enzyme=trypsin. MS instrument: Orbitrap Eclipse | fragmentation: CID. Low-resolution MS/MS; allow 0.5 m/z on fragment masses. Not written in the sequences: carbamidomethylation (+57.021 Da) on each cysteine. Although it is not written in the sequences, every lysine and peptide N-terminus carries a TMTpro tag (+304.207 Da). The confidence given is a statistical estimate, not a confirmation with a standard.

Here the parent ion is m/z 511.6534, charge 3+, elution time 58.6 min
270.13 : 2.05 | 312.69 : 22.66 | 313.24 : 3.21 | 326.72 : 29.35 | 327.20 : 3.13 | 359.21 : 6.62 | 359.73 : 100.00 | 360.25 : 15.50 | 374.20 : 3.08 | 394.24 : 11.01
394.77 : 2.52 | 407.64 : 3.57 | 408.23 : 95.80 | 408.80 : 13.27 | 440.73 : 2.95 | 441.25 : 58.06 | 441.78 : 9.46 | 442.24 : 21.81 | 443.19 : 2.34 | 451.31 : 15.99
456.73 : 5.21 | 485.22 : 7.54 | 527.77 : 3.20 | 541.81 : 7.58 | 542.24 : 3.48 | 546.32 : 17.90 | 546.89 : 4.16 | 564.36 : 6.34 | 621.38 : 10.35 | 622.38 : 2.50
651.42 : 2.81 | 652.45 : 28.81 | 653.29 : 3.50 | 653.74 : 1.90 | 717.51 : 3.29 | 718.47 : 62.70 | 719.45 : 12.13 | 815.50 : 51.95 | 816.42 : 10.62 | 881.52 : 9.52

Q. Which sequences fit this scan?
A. HPLYPGLK
P(correct): 0.99
Alternative assignments: none

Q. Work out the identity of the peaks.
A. 270.13 is b2(2+) | 326.72 is b3(2+) | 359.73 is y4(2+) | 408.23 is b4(2+) | 441.25 is y5(2+) | 451.31 is y1 | 456.73 is b5(2+) | 485.22 is b6(2+) | 541.81 is b7(2+) | 546.32 is y7(2+) | 564.36 is y2 | 621.38 is y3 | 622.38 is y3 13C | 652.45 is b3 | 653.29 is b3 13C | 718.47 is y4 | 719.45 is y4 13C | 815.50 is b4 | 816.42 is b4 13C | 881.52 is y5

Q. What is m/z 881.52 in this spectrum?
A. m/z 881.52 is identified as y5, representing the last 5 residues (YPGLK), charge 1+.